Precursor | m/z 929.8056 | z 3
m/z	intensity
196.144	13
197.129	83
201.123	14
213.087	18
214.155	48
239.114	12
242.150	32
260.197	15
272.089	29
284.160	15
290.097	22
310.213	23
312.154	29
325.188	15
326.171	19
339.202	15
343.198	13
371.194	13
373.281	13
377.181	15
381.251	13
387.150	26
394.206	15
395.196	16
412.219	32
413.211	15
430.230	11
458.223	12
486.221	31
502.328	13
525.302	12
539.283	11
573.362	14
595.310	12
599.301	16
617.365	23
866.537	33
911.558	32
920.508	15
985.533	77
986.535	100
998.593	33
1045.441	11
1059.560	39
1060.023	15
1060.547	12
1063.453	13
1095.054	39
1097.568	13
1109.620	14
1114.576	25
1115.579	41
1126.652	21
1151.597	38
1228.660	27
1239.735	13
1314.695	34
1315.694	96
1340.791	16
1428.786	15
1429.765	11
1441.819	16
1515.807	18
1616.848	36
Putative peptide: SSDPVIAYC(+57.02)SEHTTIQSPLQAELLK
Estimated probability: 99%
Error: +5.5 ppm
Matched intensity: 32%
Taxon: Caenorhabditis elegans
Interpreted peaks: y19^2 at 1095.05, y20^2 at 1151.60, y9 at 998.59, y8 at 911.56, b5 at 486.22, internal DPV at 312.15, b3-H2O at 272.09, b4 at 387.15, internal PVI at 310.21, b3 at 290.10, y10 at 1126.65, y13 at 1441.82, y12 at 1340.79, b6 at 599.30, y2 at 260.20, internal PLQ at 339.20, y5 at 573.36, y10-NH3 at 1109.62, y3 at 373.28, y11 at 1239.74, y4 at 502.33, internal PVIA at 381.25, a5 at 458.22, internal PLQAE at 539.28
Likely co-fragmented peptide: QITSISIEPGVDIEVTR (2+), giving b2 at 242.15, b3 at 343.20, b4 at 430.23, y5 at 617.37, y9 at 985.53, y10 at 1114.58, y12 at 1314.70

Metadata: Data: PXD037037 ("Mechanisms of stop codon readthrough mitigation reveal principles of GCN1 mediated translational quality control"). Organisms in this study: Caenorhabditis elegans and Homo sapiens. The protease used was trypsin. MS instrument: Q Exactive HF | fragmentation: HCD.